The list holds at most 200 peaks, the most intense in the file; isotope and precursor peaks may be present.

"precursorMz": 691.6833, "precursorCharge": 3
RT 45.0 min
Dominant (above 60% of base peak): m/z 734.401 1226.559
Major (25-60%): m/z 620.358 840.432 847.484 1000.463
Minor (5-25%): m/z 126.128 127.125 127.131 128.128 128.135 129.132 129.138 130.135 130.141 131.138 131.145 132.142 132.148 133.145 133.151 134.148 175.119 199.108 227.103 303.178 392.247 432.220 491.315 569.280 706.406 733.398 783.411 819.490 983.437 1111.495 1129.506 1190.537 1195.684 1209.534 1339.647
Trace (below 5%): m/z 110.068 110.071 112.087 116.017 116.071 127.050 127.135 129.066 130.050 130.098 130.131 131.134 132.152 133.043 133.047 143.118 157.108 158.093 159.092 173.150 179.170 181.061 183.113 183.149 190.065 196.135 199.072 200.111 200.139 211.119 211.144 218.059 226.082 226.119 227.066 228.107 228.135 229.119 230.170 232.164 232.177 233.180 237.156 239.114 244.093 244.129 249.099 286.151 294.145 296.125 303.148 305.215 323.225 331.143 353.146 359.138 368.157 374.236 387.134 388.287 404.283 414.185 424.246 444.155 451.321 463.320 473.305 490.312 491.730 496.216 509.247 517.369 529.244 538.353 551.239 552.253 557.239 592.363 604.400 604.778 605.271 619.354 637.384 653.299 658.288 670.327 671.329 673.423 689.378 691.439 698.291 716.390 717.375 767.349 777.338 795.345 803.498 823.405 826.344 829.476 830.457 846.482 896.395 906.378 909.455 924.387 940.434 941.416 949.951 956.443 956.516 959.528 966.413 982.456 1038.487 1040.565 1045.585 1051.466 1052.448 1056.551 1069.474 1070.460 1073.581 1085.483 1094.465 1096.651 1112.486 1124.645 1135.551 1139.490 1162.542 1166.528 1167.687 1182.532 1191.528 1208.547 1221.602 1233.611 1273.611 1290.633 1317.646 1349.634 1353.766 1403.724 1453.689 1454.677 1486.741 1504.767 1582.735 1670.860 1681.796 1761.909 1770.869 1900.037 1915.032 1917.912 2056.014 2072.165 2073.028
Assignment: [+304.2071]-SVENLPEC[+57.0215]GITHEQR
Match probability: 0.99
Mods: a TMTpro tag on the N-terminus and carbamidomethylation on C8; Molecular formula: C80[13C]7H142N24[15N]2O30S; Calculated monoisotopic mass: 2072.0281 Da; Precursor error: -0.0 ppm; Cleavages seen: 14 of 14; Protein's organism: Rattus norvegicus; Precursor neutral mass: 2072.028 Da; Order taken from the database: none
Ion assignments: immonium H 110.071, immonium R-NH3 112.087, reporter ion 126.128, reporter ion 127.125, reporter ion 127.131, reporter ion 127.135, reporter ion 128.128, reporter ion 128.135, reporter ion 129.132, reporter ion 129.138, reporter ion 130.131, reporter ion 130.135, reporter ion 130.141, reporter ion 131.134, reporter ion 131.138, reporter ion 131.145, reporter ion 132.142, reporter ion 132.148, reporter ion 132.152, immonium C(cam) 133.043, reporter ion 133.145, reporter ion 133.151, reporter ion 134.148, y1-H2O 157.108, y1-NH3 158.093, y1 175.119, internal LP-CO 183.149, internal C[+57.0215]G-CO 190.065, internal PE-CO 199.108, internal PE-CO 13C 200.111, internal NL-CO 200.139, internal TH-CO 211.119, internal LP 211.144, internal C[+57.0215]G 218.059, internal EN-H2O 226.082, internal PE 227.103, internal PE 13C 228.107, internal NL 228.135, internal VE 229.119, internal TH 239.114, internal EN 244.093, y2-NH3 286.151, y2 303.178, tag ion 305.215, internal C[+57.0215]GI 331.143, internal THE 368.157, internal PEC[+57.0215] 387.134, b1 392.247, y3 432.220, internal PEC[+57.0215]G 444.155, a2 463.320, b2-H2O 473.305, b2 491.315, y8-H2O(2+) 491.730, internal THEQ 496.216, y4-NH3 552.253, internal PEC[+57.0215]GI 557.239, y4 569.280, a3 592.363, y10-H2O(2+) 604.778, y10-NH3(2+) 605.271, b3 620.358, y5-NH3 653.299, internal PEC[+57.0215]GIT 658.288, y5 670.327, y5 13C 671.329, a4 706.406, b4-H2O 716.390, b4-NH3 717.375, b4 734.401, y6 783.411, a5 819.490, y7-NH3 823.405, b5-H2O 829.476, b5-NH3 830.457, y7 840.432, b5 847.484, y8-H2O 982.456, y8-NH3 983.437, y8 1000.463, a7 1045.585, b7-NH3 1056.551, b7 1073.581, y9-H2O 1111.495, y9 1129.506, y10-H2O 1208.547, y10-NH3 1209.534, y10 1226.559, b8 1233.611, b9-NH3 1273.611, b9 1290.633, y11 1339.647, b10 1403.724, y12 1453.689, b11-H2O 1486.741, b11 1504.767, y13 1582.735, y14 1681.796, b13 1770.869, p 2073.028

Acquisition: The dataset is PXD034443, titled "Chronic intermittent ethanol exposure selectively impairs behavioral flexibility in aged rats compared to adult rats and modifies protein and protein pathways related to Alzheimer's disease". The sample derives from Rattus norvegicus. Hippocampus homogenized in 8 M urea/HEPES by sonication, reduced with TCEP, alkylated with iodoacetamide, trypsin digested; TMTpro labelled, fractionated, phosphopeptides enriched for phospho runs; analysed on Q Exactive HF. The sample: material: hippocampus; time: young adult (8 weeks old at start); tmt mix: ethanol gavage and water gavage rats; fraction: 12. The sample was digested using trypsin. Source instrument: Q Exactive HF.